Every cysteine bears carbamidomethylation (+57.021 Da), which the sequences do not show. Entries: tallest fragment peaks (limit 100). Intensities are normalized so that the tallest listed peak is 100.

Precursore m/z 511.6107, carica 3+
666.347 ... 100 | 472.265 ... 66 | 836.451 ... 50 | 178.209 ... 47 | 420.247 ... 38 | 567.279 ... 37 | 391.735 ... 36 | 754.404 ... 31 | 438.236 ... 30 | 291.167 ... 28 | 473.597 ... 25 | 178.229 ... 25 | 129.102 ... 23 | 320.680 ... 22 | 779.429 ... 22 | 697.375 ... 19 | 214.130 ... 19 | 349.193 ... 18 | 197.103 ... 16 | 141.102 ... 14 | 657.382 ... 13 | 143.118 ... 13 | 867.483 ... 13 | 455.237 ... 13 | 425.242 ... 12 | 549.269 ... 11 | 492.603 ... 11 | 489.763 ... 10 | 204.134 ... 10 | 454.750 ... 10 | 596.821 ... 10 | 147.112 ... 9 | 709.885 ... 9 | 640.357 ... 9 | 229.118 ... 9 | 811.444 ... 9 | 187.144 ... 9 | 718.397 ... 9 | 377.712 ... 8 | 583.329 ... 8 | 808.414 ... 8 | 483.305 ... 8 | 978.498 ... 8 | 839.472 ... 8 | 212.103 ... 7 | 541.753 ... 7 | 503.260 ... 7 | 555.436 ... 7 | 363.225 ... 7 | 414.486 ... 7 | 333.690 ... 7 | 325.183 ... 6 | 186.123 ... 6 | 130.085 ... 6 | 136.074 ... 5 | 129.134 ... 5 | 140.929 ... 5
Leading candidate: GRPSGK[GG]GIVEFSGK
Confidence: near certain, 99%
Modified residues: a diglycine remnant of ubiquitin on K6 | Chemical formula: C66H109N21O21 | Calculated mass: 1531.8107 Da | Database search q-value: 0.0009 | Species: Homo sapiens | Measured neutral mass: 1531.810 Da | Residues the ladder does not order: P3-G5
Fragment assignments: 129.10 -> y1-H2O, 130.09 -> y1-NH3, 147.11 -> y1, 186.12 -> y2-H2O, 197.10 -> b2-NH3, 204.13 -> y2, 214.13 -> b2, 229.12 -> int(VE), 291.17 -> y3, 349.19 -> b6²⁺, 425.24 -> b8-H2O²⁺, 438.24 -> y4, 455.24 -> b5, 492.60 -> y13³⁺, 549.27 -> y5-H2O, 567.28 -> y5, 666.35 -> y6, 697.38 -> b6, 754.40 -> b7, 779.43 -> y7, 836.45 -> y8, 867.48 -> b8

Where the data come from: Taxon: Homo sapiens. Recorded for this sample: strain: HEK293T; material: cells; genotype: mysterin RZ finger mutant (H4509A) overexpression; extract: K-ε-GG ubiquitin remnant peptide enrichment. The digestion used trypsin. Data were collected with HCD fragmentation on Orbitrap Fusion Lumos.